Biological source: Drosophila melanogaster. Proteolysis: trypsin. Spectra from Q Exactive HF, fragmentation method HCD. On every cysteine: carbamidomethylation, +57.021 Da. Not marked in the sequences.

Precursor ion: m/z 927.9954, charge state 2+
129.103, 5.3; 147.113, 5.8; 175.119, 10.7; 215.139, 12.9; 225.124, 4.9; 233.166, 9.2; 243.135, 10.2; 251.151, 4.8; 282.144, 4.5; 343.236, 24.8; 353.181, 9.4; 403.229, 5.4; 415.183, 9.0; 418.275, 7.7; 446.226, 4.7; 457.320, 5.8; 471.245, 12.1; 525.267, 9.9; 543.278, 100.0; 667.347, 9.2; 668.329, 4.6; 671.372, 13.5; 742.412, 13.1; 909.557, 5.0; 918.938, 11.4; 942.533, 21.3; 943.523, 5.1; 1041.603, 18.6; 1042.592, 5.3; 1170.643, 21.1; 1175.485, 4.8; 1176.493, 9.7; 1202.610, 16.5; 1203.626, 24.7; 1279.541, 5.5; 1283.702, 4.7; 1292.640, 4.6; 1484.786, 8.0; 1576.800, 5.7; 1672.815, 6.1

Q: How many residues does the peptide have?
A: 18 residues long.

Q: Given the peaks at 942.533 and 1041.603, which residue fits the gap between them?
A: The gap amounts to 99.070; the matching residue is valine (V) at residue mass 99.068.

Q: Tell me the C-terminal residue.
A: K, lysine.

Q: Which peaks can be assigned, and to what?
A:
- y1-H2O, 129.10
- y1, 147.11
- a2, 215.14
- b2-H2O, 225.12
- b2, 243.14
- b3-H2O, 282.14
- b4-H2O, 353.18
- y4, 446.23
- y5-H2O, 525.27
- y5, 543.28
- b7-H2O, 667.35
- b7-NH3, 668.33
- y6, 671.37
- y7, 742.41
- y9, 942.53
- y10, 1041.60
- y11, 1170.64
- y14, 1484.79

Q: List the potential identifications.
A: EIGASNIEVSLAKPPSDK [99%]

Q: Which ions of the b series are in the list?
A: b2.

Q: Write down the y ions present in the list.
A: y1, y4, y5, y6, y7, y9, y10, y11 and y14.

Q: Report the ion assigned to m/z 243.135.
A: Identity of m/z 243.135: b2 - the first 2 residues (EI), charge 1+.